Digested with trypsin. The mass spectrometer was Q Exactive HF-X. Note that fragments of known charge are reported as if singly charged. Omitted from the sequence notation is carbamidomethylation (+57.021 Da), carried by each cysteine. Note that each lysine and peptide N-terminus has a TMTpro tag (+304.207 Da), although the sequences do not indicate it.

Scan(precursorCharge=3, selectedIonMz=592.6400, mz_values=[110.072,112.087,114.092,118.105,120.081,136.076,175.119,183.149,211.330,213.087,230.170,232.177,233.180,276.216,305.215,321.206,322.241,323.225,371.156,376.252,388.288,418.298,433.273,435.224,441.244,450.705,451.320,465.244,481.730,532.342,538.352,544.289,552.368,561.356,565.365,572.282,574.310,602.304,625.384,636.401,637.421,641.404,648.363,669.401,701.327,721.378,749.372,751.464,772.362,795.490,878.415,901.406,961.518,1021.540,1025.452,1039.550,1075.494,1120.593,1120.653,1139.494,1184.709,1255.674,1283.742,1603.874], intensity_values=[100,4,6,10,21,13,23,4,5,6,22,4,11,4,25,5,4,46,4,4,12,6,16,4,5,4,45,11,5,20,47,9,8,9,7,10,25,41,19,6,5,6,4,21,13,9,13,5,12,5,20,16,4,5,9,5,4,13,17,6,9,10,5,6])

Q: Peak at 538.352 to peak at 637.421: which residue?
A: Peak-to-peak difference 99.069; matches valine (V), residue mass 99.068.

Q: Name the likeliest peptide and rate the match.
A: CHFEM[+15.9949]NVSK
Reliability: 0.99

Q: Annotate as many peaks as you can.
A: H immonium at 110.072; y2 at 538.352; y1 at 451.320; b2 at 602.304; tag ion at 305.215; a2 at 574.310; F immonium at 120.081; b4 at 878.415; b3 at 749.372; b1 at 465.244; a3 at 721.378; b5 at 1025.452; b6 at 1139.494; y4 at 751.464; y3 at 637.421; y5-NH3^2+ at 441.244; b6-CH4SO at 1075.494

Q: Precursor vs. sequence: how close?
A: Against the calculated m/z of 592.6403, the error is -0.6 ppm.

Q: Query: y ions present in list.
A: y1, y2, y3 and y4.